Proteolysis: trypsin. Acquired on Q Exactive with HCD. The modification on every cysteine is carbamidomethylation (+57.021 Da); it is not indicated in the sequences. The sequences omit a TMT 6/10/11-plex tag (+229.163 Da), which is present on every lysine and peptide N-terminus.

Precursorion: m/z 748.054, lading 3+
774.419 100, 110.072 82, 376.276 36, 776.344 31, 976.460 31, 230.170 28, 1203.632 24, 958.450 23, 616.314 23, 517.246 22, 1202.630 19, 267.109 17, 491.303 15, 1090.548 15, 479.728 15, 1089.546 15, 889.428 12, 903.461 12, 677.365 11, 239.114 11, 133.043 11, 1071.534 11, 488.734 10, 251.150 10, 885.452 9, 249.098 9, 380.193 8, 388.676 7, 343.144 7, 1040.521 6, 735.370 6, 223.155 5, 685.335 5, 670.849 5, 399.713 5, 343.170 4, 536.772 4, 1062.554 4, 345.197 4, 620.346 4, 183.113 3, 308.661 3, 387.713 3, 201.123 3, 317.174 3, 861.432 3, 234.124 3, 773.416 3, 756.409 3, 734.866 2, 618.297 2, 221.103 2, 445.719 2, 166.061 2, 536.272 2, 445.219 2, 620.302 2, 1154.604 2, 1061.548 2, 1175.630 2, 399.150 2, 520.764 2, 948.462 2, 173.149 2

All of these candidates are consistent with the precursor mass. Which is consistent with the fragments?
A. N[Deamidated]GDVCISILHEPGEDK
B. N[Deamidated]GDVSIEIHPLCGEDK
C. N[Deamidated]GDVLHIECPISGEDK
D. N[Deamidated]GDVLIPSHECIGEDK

Candidate A, N[Deamidated]GDVCISILHEPGEDK. Counting the matched b and y ions gives 18 for A, 7 for B, 7 for C and 7 for D.

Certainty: very strong, 99%
Assigned peaks: 110.072 is imm(H), 133.043 is imm(C(cam)), 183.113 is IS-H2O internal, 201.123 is IS internal, 223.155 is LH-CO internal, 230.170 is cleaved tag, 239.114 is HE-CO internal, 249.098 is HE-H2O internal, 251.150 is LH internal, 267.109 is HE internal, 345.197 is b1, 376.276 is y1, 380.193 is LHE internal, 387.713 is y5 2+, 399.150 is PGED internal, 491.303 is y2, 517.246 is b3, 520.764 is y7 2+, 616.314 is b4, 620.346 is y3, 677.365 is y4, 734.866 is b11 2+, 756.409 is y5-H2O, 774.419 is y5, 776.344 is b5, 861.432 is a6, 885.452 is y6-H2O, 889.428 is b6, 903.461 is y6, 948.462 is a7, 958.450 is b7-H2O, 976.460 is b7, 1040.521 is y7, 1061.548 is a8, 1071.534 is b8-H2O, 1089.546 is b8, 1090.548 is b8 isotope, 1202.630 is b9, 1203.632 is b9 isotope